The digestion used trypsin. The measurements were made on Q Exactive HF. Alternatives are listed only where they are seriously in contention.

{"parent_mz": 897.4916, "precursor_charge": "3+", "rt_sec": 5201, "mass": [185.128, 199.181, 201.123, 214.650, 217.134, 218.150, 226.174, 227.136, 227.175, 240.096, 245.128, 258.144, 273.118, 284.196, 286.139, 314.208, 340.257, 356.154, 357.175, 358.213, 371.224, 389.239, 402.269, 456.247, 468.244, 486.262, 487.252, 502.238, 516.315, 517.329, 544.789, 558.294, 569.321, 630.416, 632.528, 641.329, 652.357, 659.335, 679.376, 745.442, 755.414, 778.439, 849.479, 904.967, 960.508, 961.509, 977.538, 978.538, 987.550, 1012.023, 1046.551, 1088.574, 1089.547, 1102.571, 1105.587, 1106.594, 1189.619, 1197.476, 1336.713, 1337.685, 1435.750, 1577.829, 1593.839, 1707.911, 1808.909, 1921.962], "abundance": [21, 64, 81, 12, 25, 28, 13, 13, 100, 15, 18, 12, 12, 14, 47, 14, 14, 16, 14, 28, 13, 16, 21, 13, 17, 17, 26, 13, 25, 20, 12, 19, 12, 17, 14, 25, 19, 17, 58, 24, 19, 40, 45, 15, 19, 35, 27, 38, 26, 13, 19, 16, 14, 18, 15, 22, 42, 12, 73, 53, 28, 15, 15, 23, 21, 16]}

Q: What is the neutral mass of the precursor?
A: First m/z − 1.00728, then × 3: 2689.453 Da.

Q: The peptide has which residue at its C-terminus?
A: Lysine [K].

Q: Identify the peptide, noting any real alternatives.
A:
1) SILGDLAVLTNGTVFSDELDIKLEK (high)

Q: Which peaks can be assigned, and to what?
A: 201.123 b(2) | 258.144 y(2)-H2O | 273.118 int TNG | 284.196 int ILG | 286.139 int LGD | 314.208 b(3) | 357.175 int GDLA | 371.224 b(4) | 389.239 y(3) | 468.244 b(5)-H2O | 486.262 b(5) | 517.329 y(4) | 630.416 y(5) | 652.357 b(7)-H2O | 745.442 y(6) | 904.967 y(16) 2+ | 961.509 y(17) 2+ | 1046.551 y(19) 2+ | 1189.619 y(10) | 1336.713 y(11) | 1435.750 y(12) | 1593.839 y(14) | 1707.911 y(15) | 1808.909 y(16)